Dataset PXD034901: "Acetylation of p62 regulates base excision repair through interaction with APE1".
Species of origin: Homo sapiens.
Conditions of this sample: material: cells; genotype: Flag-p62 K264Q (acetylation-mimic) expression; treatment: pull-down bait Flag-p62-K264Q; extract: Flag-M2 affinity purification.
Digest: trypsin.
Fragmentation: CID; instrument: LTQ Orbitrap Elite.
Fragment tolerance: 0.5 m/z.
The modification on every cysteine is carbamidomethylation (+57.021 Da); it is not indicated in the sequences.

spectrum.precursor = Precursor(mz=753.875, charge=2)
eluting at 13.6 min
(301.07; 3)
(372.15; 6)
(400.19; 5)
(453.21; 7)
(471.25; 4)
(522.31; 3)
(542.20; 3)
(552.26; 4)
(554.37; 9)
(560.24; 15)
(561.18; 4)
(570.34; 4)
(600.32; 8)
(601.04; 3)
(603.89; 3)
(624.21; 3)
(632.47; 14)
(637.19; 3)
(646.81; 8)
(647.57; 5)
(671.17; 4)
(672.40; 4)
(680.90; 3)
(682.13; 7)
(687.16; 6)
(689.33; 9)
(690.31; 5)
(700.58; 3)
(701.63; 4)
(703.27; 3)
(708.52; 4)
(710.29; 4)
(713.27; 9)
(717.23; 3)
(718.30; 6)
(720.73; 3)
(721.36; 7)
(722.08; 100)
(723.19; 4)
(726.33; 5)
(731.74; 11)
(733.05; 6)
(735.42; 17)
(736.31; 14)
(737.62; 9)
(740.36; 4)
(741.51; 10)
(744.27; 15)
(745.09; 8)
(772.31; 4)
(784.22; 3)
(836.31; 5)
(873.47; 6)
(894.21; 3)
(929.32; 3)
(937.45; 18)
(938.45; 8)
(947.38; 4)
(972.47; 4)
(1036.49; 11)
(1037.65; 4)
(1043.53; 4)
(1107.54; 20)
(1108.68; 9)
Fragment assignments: y4 560.24, y5 689.33, y6 836.31, y7 937.45, y8 1036.49, y9 1107.54, y9^2 554.37, y11^2 632.47, b4 301.07, b5 400.19, b6 471.25, b7 570.34, b10 947.38, b6-18 453.21, b7-18 552.26, a5 372.15, y4 13C 561.18, y5 13C 690.31, y7 13C 938.45, y8 13C 1037.65, y9 13C 1108.68
Putative IDs:
#1 SGVGVAVTM[+15.9949]EPCRK [almost certain, 99%]
Modifications: oxidation on M9 | Theoretical neutral mass: 1505.7330 Da | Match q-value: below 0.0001 | Protein match: Kelch-like ECH-associated protein 1 (KEAP1, Q14145) | Species: Homo sapiens